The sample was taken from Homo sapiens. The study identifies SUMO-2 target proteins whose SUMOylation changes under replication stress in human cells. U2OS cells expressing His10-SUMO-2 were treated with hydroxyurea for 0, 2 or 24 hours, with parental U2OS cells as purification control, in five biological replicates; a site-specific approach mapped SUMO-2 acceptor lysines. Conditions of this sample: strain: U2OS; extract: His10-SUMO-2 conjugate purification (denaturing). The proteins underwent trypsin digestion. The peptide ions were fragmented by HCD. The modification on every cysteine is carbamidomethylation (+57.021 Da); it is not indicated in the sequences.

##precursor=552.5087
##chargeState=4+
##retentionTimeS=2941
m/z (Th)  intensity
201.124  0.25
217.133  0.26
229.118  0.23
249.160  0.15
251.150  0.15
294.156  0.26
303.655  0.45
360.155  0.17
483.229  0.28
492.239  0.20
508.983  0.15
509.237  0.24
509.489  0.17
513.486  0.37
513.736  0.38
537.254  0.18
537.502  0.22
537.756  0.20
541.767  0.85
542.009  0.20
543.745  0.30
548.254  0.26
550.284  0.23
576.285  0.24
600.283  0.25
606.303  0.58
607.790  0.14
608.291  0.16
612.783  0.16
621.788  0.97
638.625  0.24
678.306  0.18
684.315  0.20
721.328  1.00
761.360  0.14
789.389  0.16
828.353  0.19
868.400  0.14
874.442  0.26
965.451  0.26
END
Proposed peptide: [Carbamyl]-IHTGDRPYVCPFDGCNKK
Conf.: high
Mods: carbamylation on the N-terminus; Monoisotopic mass: 2206.0048 Da; Share of listed intensity explained: 59%; Bonds covered: 8 of 17; Organism: Homo sapiens; Stretches of unproven order: T3-Y8, G14-K18
Peaks accounted for:
294.156: b(2)
303.655: y(5)(2+)
360.155: int(PFD)
483.229: y(8)(2+)
492.239: b(8)(2+)
513.486: y(17)(4+)
513.736: y(17)(4+)+i
541.767: b(9)(2+)
548.254: parent-NH3(4+)
606.303: y(5)
612.783: y(10)(2+)
621.788: b(10)(2+)
638.625: y(16)(3+)
684.315: y(17)(3+)
721.328: y(6)
868.400: y(7)
965.451: y(8)